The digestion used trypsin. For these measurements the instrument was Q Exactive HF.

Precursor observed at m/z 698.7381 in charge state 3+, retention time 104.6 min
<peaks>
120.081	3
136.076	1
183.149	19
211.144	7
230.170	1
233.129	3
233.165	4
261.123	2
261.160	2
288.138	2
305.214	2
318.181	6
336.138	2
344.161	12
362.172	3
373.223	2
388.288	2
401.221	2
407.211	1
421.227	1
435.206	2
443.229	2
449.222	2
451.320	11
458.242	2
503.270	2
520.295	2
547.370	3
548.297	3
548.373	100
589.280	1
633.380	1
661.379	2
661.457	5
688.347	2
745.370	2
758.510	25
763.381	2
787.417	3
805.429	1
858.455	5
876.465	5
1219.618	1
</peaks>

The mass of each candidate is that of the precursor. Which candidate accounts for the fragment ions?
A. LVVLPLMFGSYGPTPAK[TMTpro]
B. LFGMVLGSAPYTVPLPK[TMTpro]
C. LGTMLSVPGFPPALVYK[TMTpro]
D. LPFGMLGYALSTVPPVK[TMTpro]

B fits best.

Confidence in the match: confident
Peak labels:
- F immonium, 120.081
- Y immonium, 136.076
- internal PL-CO, 183.149
- internal PL, 211.144
- internal PY-CO, 233.129
- a2, 233.165
- internal PY, 261.123
- b2, 261.160
- internal GMV, 288.138
- intact tag, 305.214
- b3, 318.181
- internal FGM, 336.138
- internal PYT-H2O, 344.161
- internal PYT, 362.172
- internal GMVL, 401.221
- a4, 421.227
- internal FGMV, 435.206
- b4, 449.222
- y1, 451.320
- y2, 548.373
- a6, 633.380
- b6, 661.379
- y3, 661.457
- y4, 758.510
- b8-H2O, 787.417
- b8, 805.429
- b9-H2O, 858.455
- b9, 876.465
- b12-H2O, 1219.618